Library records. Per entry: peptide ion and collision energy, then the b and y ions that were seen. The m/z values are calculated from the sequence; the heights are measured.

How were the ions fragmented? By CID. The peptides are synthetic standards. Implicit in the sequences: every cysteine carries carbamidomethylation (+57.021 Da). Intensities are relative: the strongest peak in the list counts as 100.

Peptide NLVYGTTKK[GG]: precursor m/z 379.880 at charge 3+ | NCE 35
228.134:18 b2
327.203:8 b3
389.251:2 y2
406.219:24 y6²⁺
439.243:2 b8²⁺
455.753:100 y7²⁺
490.298:4 y3
512.295:14 y8²⁺
648.367:7 y5

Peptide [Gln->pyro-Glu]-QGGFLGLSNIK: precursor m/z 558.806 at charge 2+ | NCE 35
260.197:7 y2
373.151:25 b4
374.240:19 y3
446.269:7 y8²⁺
461.272:64 y4
474.779:2 y9²⁺
486.235:53 b5
543.256:47 b6
574.356:14 y5
631.377:100 y6
656.340:44 b7
743.372:11 b8
744.461:22 y7
857.415:4 b9
970.499:17 b10

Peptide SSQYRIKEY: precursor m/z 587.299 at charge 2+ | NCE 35
182.081:4 y1
303.130:2 b3
311.124:4 y2
432.240:6 b7²⁺
436.237:2 y6²⁺
439.219:10 y3
466.193:2 b4
496.762:100 b8²⁺
500.267:18 y7²⁺
543.783:13 y8²⁺
552.303:7 y4
622.294:14 b5
708.404:11 y5
735.378:17 b6
863.473:63 b7
871.467:19 y6
992.516:3 b8
999.526:5 y7

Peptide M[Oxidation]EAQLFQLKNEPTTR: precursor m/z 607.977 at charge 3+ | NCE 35
237.637:2 y4²⁺
276.167:1 y2
277.085:8 b2
348.122:10 b3
359.180:1 y6²⁺
423.227:6 y7²⁺
474.267:20 y4
476.181:3 b4
479.769:9 y8²⁺
543.799:6 y9²⁺
553.289:2 b9²⁺
589.265:13 b5
617.333:23 y10²⁺
673.875:25 y11²⁺
674.832:11 b11²⁺
717.353:14 y6
736.333:1 b6
737.904:43 y12²⁺
773.423:100 y13²⁺
837.944:14 y14²⁺
845.448:3 y7
864.392:2 b7
958.532:2 y8
977.476:3 b8

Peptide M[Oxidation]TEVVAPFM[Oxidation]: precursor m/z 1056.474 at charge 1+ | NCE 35
313.122:6 y2
378.133:3 b3
410.174:100 y3
477.201:4 b4
481.212:89 y4
576.270:11 b5
580.280:15 y5
647.307:81 b6
679.348:6 y6
744.360:6 b7
808.391:12 y7
891.428:77 b8

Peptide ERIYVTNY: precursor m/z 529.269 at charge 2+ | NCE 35
182.081:51 y1
281.653:6 b4²⁺
286.151:7 b2
296.124:41 y2
331.187:2 b5²⁺
381.711:3 b6²⁺
397.172:76 y3
399.235:8 b3
438.732:66 b7²⁺
464.748:3 y7²⁺
496.240:21 y4
562.298:18 b4
659.304:7 y5
661.367:100 b5
762.414:51 b6
772.388:13 y6
876.457:89 b7
928.489:1 y7

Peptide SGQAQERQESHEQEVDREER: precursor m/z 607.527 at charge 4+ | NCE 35
273.119:3 b3
295.156:8 y4²⁺
304.162:11 y2
344.156:2 b4
402.204:7 y6²⁺
443.212:7 b8²⁺
472.215:19 b5
499.222:1 b13³⁺
507.734:2 b9²⁺
530.755:5 y8²⁺
542.236:1 b14³⁺
589.305:2 y4
595.276:12 y9²⁺
619.779:2 b11²⁺
652.632:17 y15³⁺
663.805:6 y10²⁺
684.300:3 b12²⁺
695.318:37 y16³⁺
707.321:17 y11²⁺
708.649:21 b18³⁺
718.997:100 y17³⁺
748.330:1 b13²⁺
751.664:9 b19³⁺
757.359:4 b7
761.683:11 y18³⁺
771.843:4 y12²⁺
780.690:5 y19³⁺
803.401:1 y6
812.851:5 b14²⁺
835.872:3 y13²⁺
919.899:4 b16²⁺
1014.460:5 b9

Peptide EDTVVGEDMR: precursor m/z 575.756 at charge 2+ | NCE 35
175.119:1 y1
245.077:2 b2
306.159:8 y2
346.124:4 b3
403.197:1 y7²⁺
421.186:14 y3
445.193:11 b4
453.721:3 y8²⁺
511.235:2 y9²⁺
544.261:38 b5
550.229:6 y4
601.283:2 b6
607.250:100 y5
706.319:65 y6
730.325:3 b7
805.387:5 y7
845.352:6 b8
906.435:6 y8
976.393:2 b9
1021.462:1 y9

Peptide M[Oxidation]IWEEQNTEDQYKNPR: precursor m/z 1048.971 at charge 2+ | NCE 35
386.215:25 y3
447.206:6 b3
514.310:12 y4
677.373:25 y5
705.291:12 b5
761.350:12 y12²⁺
805.432:100 y6
825.871:6 y13²⁺
833.350:6 b6
918.911:44 y14²⁺
920.458:38 y7
1150.549:25 y9
1264.592:38 y10
1292.510:19 b10
1392.650:25 y11
1521.693:19 y12
1650.735:12 y13
1711.727:6 b13
1825.770:19 b14

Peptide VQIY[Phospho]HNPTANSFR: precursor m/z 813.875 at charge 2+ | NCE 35
322.187:2 y2
341.218:5 b3
348.177:1 y6²⁺
396.704:2 y7²⁺
409.219:9 y3
453.725:5 y8²⁺
466.705:3 b7²⁺
517.229:3 b8²⁺
522.255:4 y9²⁺
523.262:14 y4
552.747:5 b9²⁺
584.248:11 b4
594.299:15 y5
643.769:19 y10²⁺
653.285:3 b11²⁺
695.347:11 y6
700.311:37 y11²⁺
721.307:19 b5
726.819:4 b12²⁺
764.341:59 y12²⁺
792.400:100 y7
835.350:47 b6
906.443:39 y8
932.403:5 b7
1033.450:4 b8
1043.502:47 y9
1104.487:6 b9
1218.530:4 b10
1286.531:19 y10
1305.562:2 b11
1399.615:15 y11
1452.631:6 b12